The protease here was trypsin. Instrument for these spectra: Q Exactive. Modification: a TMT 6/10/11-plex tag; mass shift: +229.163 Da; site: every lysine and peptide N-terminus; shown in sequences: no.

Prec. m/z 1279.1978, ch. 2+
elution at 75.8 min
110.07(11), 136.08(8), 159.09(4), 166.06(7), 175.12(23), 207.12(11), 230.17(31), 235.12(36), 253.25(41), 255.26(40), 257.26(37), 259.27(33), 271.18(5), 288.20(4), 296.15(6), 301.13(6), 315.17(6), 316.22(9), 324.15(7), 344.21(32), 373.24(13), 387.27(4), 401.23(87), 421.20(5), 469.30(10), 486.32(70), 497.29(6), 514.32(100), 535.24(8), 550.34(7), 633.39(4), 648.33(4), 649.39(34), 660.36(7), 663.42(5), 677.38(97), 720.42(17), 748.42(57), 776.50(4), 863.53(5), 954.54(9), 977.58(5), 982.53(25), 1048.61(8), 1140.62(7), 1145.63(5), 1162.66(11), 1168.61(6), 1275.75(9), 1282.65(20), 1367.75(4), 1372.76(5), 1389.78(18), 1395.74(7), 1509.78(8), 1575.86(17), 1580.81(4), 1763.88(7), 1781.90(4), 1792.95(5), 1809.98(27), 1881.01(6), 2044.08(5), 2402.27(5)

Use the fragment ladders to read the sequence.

The precursor's neutral mass is 2556.381 Da, given m/z 1279.1978 and charge 2+.

Series: y; read from: C-terminus; start: water plus a proton (19.018):
y1 175.12: +156.10 = R
y2 288.20: +113.08 = L/I
y3 387.27: +99.07 = V
y4 550.34: +163.07 = Y
y5 663.42: +113.08 = L/I
y6 776.50: +113.08 = L/I
y7 863.53: +87.03 = S
y8 977.58: +114.05 = N
y9 1048.61: +71.03 = A
y10 1162.66: +114.05 = N
y11 1275.75: +113.09 = L/I
y12 1389.78: +114.03 = N
y13 1575.86: +186.08 = W
y15 1809.98: +234.12 = a gap, perhaps A + Y, or F + S, or H + P
y16 1881.01: +71.03 = A
y17 2044.08: +163.07 = Y
Interval from the last y ion to the full peptide (MH+): 513.31 = a gap, perhaps F + H, or Q + R, after taking off the terminal +229.16

In the b series, reading runs from the N-terminus and begins at a proton (1.007):
b1 344.21: +343.20 = N with the terminal +229.16
b2 401.23: +57.02 = G
b3 514.32: +113.09 = L/I
b4 677.38: +163.06 = Y
b5 748.42: +71.04 = A
b7 982.53: +234.11 = a gap, perhaps A + Y, or F + S, or H + P
b8 1168.61: +186.08 = W
b9 1282.65: +114.04 = N
b10 1395.74: +113.09 = L/I
b11 1509.78: +114.04 = N
b12 1580.81: +71.03 = A
b14 1781.90: +201.09 = a gap, perhaps N + S

Putting the steps together: NGLYA<gap 234.11>WNLNANSLLYVLR. This is not a full sequence. Read L as L or I.

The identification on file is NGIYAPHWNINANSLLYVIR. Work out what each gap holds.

234.11 = PH (calculated 234.112)
Whole peptide: calculated 2556.380 Da, measured 2556.381.

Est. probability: 99%
Explained peaks:
514.32 → b3
677.38 → b4
401.23 → b2
486.32 → a3
748.42 → b5
235.12 → PH internal
649.39 → a4
344.21 → b1
230.17 → whole tag
1809.98 → y15
982.53 → b7
175.12 → y1
1282.65 → b9
1389.78 → y12
1575.86 → y13
720.42 → a5
373.24 → a2
110.07 → immonium H
207.12 → PH-CO internal
1162.66 → y10
954.54 → a7
1275.75 → y11
316.22 → a1
1048.61 → y9
1509.78 → b11
535.24 → PHWN internal
136.08 → immonium Y
550.34 → y4
660.36 → b4-NH3
1140.62 → a8
324.15 → HW internal
1395.74 → b10
1763.88 → b14-H2O
1168.61 → b8
497.29 → b3-NH3
1881.01 → y16
315.17 → NSL internal
301.13 → WN internal
296.15 → HW-CO internal
977.58 → y8
663.42 → y5
271.18 → y2-NH3
863.53 → y7
421.20 → PHW internal
1372.76 → y12-NH3
1792.95 → y15-NH3
2044.08 → y17
1145.63 → y10-NH3
1580.81 → b12
387.27 → y3
1781.90 → b14
776.50 → y6
288.20 → y2
159.09 → immonium W
1367.75 → a10